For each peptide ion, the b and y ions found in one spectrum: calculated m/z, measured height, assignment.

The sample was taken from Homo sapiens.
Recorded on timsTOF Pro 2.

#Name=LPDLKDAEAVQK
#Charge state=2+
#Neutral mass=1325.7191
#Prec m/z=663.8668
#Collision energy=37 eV
326.171|0.843 "b3"
445.277|0.855 "y4"
567.350|0.711 "b5"
574.320|0.928 "y5"
645.357|0.361 "y6"
682.377|0.626 "b6"
753.414|0.747 "b7"
760.384|0.747 "y7"
882.457|0.590 "b8"
888.479|1.000 "y8"
953.494|0.916 "b9"
1001.563|0.506 "y9"
1052.562|0.783 "b10"
1116.589|0.542 "y10"

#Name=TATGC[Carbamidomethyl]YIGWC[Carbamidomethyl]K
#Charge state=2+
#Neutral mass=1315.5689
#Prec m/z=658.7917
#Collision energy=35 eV
307.143|1.000 "y2"
491.192|0.496 "b5"
550.244|0.513 "y4"
654.255|0.487 "b6"
663.328|0.549 "y5"
767.339|0.195 "b7"
826.392|0.549 "y6"
986.422|0.354 "y7"
1043.444|0.407 "y8"
1144.491|0.221 "y9"
1215.529|0.345 "y10"

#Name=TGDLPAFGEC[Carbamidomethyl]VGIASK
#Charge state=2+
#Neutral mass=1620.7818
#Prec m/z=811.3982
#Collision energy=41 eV
274.103|1.000 "b3"
387.187|0.352 "b4"
475.287|0.070 "y5"
484.240|0.469 "b5"
555.277|0.414 "b6"
734.387|0.508 "y7"
920.451|0.430 "y9"
1067.519|0.148 "y10"
1138.556|0.086 "y11"
1235.609|0.453 "y12"
1348.693|0.344 "y13"

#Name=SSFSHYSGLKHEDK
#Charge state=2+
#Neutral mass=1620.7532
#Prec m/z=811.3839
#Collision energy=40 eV
322.140|0.672 "b3"
409.172|0.617 "b4"
528.241|0.750 "y4"
656.336|0.695 "y5"
709.294|0.617 "b6"
769.420|0.617 "y6"
796.326|0.562 "b7"
826.442|1.000 "y7"
853.348|0.391 "b8"
913.474|0.500 "y8"
966.432|0.188 "b9"
1076.537|0.352 "y9"
1094.526|0.172 "b10"
1213.596|0.086 "y10"